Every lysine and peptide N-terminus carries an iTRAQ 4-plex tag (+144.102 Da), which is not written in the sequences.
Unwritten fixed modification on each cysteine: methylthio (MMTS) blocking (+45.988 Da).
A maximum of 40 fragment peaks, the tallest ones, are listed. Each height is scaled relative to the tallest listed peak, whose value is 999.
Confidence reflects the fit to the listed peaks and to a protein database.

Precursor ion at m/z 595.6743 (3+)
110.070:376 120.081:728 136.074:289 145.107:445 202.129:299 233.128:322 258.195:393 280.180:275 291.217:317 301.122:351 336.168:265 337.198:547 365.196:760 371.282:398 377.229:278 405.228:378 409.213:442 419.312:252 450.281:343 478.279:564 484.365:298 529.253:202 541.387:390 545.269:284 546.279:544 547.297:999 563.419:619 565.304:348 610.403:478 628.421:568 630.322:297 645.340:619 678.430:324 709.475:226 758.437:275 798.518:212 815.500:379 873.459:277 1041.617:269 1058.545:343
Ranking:
1) LLLGSVANDIVHYAR, 0.99
PTMs: only the fixed ones
Formula: C78[13C]3H133N22[15N]O22
Precursor mass error: -3.1 ppm
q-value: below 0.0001
Precursor neutral mass: 1784.001 Da
Interpreted peaks:
m/z 409.213: y3
m/z 546.279: y4
m/z 645.340: y5
m/z 758.437: y6
m/z 873.459: y7
m/z 1058.545: y9
m/z 258.195: b1
m/z 371.282: b2
m/z 484.365: b3
m/z 541.387: b4
m/z 628.421: b5
m/z 798.518: b7
m/z 529.253: y4-NH3
m/z 610.403: b5-H2O
m/z 709.475: b6-H2O
m/z 110.070: imm H
m/z 136.074: imm Y

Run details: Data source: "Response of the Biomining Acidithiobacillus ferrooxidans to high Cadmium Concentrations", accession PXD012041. Derived from Acidithiobacillus ferrooxidans ATCC 53993. The sample: strain: ATCC 53993; material: cells; itraq mix: control (114), adapted to 100 mM CdSO4 (115), 60 min shock in 75 mM CdSO4 (116). Protease: trypsin. Instrument: TripleTOF 5600.